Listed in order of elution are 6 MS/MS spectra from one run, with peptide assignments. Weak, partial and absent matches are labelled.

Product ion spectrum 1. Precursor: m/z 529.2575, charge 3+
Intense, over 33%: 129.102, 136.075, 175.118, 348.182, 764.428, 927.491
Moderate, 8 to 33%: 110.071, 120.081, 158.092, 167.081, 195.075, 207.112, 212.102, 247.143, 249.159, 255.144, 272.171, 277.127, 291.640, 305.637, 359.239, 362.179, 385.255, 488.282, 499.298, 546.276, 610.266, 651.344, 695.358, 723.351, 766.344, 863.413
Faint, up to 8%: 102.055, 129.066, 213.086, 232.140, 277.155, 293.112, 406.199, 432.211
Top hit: SRDH(+57.02)GLPGYNAWR - 30%; SRD(+57.02)HGLPGYNAWR - 5%; another sequence or form - 65%
These differ only in where the modification sits.
Annotated peaks (top candidate): 136.075 -> Imm-Y; 175.118 -> y1; 110.071 -> Imm-H; 695.358 -> a6; 863.413 -> y7; 305.637 -> b5++; 723.351 -> b6; 158.092 -> y1-NH3; 362.179 -> b6++; 610.266 -> b5; 546.276 -> y4; 277.127 -> b4++; 432.211 -> y7++

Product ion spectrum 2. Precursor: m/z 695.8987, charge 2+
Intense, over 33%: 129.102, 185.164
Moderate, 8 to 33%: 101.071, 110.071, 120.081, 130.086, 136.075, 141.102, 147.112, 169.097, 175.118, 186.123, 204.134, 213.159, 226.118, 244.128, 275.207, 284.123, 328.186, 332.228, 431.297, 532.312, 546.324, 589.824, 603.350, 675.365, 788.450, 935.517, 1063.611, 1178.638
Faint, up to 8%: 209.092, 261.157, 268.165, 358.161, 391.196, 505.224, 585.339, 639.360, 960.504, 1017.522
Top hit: LVDKFLEDVK(+57.02)K - 70%; another sequence or form - 30%
Annotated peaks: 129.102 -> y1-H2O; 185.164 -> a2; 244.128 -> int DK; 935.517 -> y7; 332.228 -> y2; 788.450 -> y6; 147.112 -> y1; 431.297 -> y3; 120.081 -> Imm-F; 1178.638 -> y9; 130.086 -> y1-NH3; 213.159 -> b2; 675.365 -> y5; 603.350 -> b5; 532.312 -> y8++; 589.824 -> y9++; 546.324 -> y4; 328.186 -> b3; 1063.611 -> y8; 585.339 -> b5-H2O; 639.360 -> y10++; 261.157 -> int FL; 960.504 -> b8; 391.196 -> int DKF; 505.224 -> int FLED; 358.161 -> int LED

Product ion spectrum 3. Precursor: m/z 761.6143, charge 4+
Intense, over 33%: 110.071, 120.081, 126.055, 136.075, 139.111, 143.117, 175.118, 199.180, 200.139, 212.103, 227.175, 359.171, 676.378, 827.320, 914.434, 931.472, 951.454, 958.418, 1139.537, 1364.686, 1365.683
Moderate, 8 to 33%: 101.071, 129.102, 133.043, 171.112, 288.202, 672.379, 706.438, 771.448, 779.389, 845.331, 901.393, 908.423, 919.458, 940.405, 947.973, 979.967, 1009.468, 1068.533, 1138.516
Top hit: GGH(+57.02)FC(+57.02)GATLIAPNFVM(+15.99)SAAHC(+57.02)VANVNVR - 30%; another sequence or form - 70%
Annotated peaks: 120.081 -> Imm-F; 175.118 -> y1; 931.472 -> y8; 951.454 -> y17++; 110.071 -> Imm-H; 359.171 -> int PNF; 958.418 -> b9; 914.434 -> y8-NH3; 827.320 -> b8-H2O; 672.379 -> y6; 919.458 -> y17-CH4SO++; 845.331 -> b8; 940.405 -> b9-H2O; 1068.533 -> y9; 908.423 -> b17-H2O++; 771.448 -> y7; 133.043 -> Imm-C(cam)

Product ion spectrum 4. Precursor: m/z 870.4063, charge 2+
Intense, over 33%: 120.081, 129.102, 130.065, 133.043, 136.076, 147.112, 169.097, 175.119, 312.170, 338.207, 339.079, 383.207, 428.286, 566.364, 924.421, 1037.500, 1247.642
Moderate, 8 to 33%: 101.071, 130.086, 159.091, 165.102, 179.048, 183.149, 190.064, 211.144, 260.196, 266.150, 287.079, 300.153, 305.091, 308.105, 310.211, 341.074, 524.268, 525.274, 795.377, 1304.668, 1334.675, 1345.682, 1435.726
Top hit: no confident match

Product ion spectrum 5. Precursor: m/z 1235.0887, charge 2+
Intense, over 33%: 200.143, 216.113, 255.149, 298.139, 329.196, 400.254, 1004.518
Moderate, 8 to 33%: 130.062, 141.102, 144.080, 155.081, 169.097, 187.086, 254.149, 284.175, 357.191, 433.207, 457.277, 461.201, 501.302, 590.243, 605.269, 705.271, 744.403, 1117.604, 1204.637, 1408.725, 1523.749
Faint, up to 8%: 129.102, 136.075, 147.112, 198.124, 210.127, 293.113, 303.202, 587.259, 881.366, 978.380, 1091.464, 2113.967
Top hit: (+57.02)-WLPAEYEDGFSLPYGWTPGVK - 65%; another sequence or form - 35%
Annotated peaks: 400.254 -> y4; 329.196 -> a2; 216.113 -> a1; 1004.518 -> y9; 298.139 -> int PAE; 169.097 -> int PA; 501.302 -> y5; 461.201 -> int PAEY; 705.271 -> int PAEYED; 357.191 -> b2; 590.243 -> int PAEYE; 1204.637 -> y11; 141.102 -> int PA-CO; 744.403 -> y7; 254.149 -> int PGV; 155.081 -> int PG; 1117.604 -> y10; 1408.725 -> y13; 605.269 -> int PYGWT; 1523.749 -> y14; 136.075 -> Imm-Y; 147.112 -> y1; 303.202 -> y3; 129.102 -> y1-H2O; 293.113 -> int EY

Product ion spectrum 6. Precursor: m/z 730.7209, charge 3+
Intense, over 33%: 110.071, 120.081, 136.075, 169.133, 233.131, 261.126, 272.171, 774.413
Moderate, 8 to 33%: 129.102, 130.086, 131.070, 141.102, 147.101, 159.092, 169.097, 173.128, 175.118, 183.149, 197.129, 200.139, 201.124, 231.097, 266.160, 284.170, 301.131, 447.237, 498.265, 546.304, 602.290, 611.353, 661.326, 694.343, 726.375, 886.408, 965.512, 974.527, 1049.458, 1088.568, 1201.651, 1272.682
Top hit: M(+15.99)LTE(+57.02)LEKALNSIIDVYHK - 30%; M(+15.99)LTELE(+57.02)KALNSIIDVYHK - 25%; M(+15.99)LTELEK(+57.02)ALNSIIDVYHK - 20%; another sequence or form - 25%
These differ only in where the modification sits.
Annotated peaks (top candidate): 233.131 -> a2; 136.075 -> Imm-Y; 261.126 -> b2; 110.071 -> Imm-H; 774.413 -> y6; 284.170 -> y2; 197.129 -> b2-CH4SO; 1088.568 -> y9; 447.237 -> y3; 173.128 -> int SI-CO; 965.512 -> y16++; 546.304 -> y4; 266.160 -> y2-H2O; 974.527 -> y8; 129.102 -> y1-H2O; 200.139 -> int KA; 661.326 -> b5; 201.124 -> int SI; 1272.682 -> y11; 1201.651 -> y10; 301.131 -> int YH; 130.086 -> y1-NH3

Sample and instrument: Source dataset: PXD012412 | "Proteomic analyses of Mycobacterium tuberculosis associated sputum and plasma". Species listed for the study: Mycobacterium tuberculosis and Homo sapiens. The sample: extract: FASP tryptic digest. Peptides were generated by digestion with trypsin. Setup: Q Exactive, HCD.